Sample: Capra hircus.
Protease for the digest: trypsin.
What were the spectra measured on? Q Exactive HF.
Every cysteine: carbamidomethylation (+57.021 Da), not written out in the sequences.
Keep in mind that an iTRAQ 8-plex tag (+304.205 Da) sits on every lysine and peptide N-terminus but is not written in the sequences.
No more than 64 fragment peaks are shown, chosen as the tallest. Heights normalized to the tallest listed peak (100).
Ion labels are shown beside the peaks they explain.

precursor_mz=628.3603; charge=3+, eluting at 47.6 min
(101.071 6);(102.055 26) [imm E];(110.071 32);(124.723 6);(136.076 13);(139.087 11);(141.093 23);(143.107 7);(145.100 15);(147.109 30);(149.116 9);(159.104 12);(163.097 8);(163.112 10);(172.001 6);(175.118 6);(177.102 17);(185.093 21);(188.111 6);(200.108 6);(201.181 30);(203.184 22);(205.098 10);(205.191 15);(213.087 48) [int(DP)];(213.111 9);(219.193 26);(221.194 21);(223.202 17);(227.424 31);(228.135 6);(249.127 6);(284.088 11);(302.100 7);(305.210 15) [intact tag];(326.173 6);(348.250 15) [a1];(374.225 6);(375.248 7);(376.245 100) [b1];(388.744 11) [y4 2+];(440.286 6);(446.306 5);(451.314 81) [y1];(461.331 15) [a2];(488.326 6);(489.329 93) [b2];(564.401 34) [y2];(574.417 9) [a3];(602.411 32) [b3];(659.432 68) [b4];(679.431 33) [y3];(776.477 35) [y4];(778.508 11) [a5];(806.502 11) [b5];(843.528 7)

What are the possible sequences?
1. ALIGFEGDPDLK | high, 99%

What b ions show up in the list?
b1, b2, b3, b4 and b5.

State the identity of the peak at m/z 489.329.
m/z 489.329 is b2: the first 2 residues (AL), charge 1+.